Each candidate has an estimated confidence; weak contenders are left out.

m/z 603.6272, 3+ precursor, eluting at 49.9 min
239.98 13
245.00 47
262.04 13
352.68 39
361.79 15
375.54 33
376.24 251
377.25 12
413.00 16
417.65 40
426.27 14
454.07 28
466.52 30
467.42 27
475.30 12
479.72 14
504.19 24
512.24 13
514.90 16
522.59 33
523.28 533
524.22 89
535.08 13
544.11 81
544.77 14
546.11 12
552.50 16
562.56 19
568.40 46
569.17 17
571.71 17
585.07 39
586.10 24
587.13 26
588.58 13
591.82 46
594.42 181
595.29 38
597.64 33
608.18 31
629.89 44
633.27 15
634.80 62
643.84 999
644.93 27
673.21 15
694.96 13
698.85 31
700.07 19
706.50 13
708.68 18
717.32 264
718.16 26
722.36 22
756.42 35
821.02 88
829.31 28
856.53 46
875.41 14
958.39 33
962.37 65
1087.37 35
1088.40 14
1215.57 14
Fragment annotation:
* 643.84 = b11^2
* 523.28 = y2
* 717.32 = b12^2
* 376.24 = y1
* 594.42 = y3
* 524.22 = y2 13C
* 544.11 = b9^2
* 634.80 = b11-H2O^2
* 595.29 = y3 13C
* 1087.37 = b9
* 958.39 = b8
* 597.64 = prec-H2O^3
* 608.18 = b10^2
* 829.31 = b7
* 454.07 = b4
* 722.36 = y4
* 1088.40 = b9 13C
* 377.25 = y1 13C
Likeliest peptide: RPAEDMEEEQAFK[TMT6plex], 0.99
PTMs: a TMT 6/10/11-plex tag on K13
Chemical formula: C74[13C]4H122N19[15N]O27S
Share of listed intensity explained: 70%
Bond coverage: 7 of 12
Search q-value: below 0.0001
Protein match: Heterogeneous nuclear ribonucleoprotein K (HNRNPK, P61978)
Location: 22-34
Taxon: Homo sapiens
Observed mass: 1807.860 Da
Order not shown by the fragments: R1-E4, D5-E7

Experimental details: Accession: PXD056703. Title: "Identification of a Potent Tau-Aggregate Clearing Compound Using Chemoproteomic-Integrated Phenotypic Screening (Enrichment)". The sample was prepared from Homo sapiens. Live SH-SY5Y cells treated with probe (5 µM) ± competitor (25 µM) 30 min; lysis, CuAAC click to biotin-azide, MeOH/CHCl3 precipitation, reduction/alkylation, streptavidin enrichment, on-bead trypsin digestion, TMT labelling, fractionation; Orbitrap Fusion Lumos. Conditions of this sample: strain: SH-SY5Y; material: cell lysate; extract: streptavidin enrichment of probe-labelled proteins. Digestion enzyme: trypsin. Spectra were acquired by CID fragmentation; the instrument was Orbitrap Fusion Lumos. MS2 resolution: low (0.5 m/z tolerance).